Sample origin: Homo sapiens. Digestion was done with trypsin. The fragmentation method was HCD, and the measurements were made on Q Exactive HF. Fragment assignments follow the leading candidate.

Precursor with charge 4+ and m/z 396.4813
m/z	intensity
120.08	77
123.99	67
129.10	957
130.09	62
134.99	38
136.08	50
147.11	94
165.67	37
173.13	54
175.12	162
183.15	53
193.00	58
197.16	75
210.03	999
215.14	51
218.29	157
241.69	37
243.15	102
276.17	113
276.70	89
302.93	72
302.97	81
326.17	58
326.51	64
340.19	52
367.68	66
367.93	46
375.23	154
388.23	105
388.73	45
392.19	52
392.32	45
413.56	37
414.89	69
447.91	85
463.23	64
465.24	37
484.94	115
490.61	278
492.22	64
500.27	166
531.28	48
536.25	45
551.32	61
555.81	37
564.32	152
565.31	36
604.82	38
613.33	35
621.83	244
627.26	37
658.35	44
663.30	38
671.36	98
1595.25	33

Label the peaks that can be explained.
ion	m/z
y1	175.12
y2	276.17
y3	375.23
y6	658.35
y9^2+	500.27
y10^2+	564.32
y11^2+	621.83
y11^3+	414.89
y12^2+	671.36
y12^3+	447.91
y13^3+	490.61

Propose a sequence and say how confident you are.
{"LKVDKGRQPGEVTR": "99%"}

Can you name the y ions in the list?
y1, y2, y3, y6, y9, y10, y11, y12 and y13.

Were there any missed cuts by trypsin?
3 skipped, after K2, K5 and R7.